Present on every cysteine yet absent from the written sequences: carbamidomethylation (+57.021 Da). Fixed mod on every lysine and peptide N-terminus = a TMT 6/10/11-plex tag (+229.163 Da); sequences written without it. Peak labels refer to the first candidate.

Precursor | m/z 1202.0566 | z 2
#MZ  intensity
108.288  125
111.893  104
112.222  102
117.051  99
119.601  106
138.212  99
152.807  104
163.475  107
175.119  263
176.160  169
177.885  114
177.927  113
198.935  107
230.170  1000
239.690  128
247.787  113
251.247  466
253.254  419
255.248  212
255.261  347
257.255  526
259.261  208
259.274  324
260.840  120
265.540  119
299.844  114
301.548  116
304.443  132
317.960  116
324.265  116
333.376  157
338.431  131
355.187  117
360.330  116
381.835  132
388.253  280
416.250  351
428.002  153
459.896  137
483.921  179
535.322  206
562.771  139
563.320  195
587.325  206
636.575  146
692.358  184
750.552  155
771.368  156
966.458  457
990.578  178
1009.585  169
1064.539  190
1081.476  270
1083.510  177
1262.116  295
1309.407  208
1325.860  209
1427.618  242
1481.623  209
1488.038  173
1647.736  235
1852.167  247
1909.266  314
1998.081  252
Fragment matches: 175.119 [y1], 587.325 [y5], 966.458 [y8], 1081.476 [y9], 416.250 [b1], 563.320 [b2], 692.358 [b3], 388.253 [a1], 535.322 [a2], 230.170 [cleaved tag]
Best candidate: WFEGPTM(ox)IDDSYEQNGIR (medium, 75%); alternatively something else (very low, 25%)

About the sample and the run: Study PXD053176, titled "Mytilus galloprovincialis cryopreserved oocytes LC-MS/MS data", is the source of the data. The sample was taken from Mytilus galloprovincialis. Sample conditions: material: oocytes; multiplexed conditions: seawater control, DMSO 1.5 M, ethylene glycol 1.5 M, each cryoprotectant with flash freezing or monitored slow freezing; fraction: 4. The protease used was trypsin. Run on LTQ Orbitrap Elite.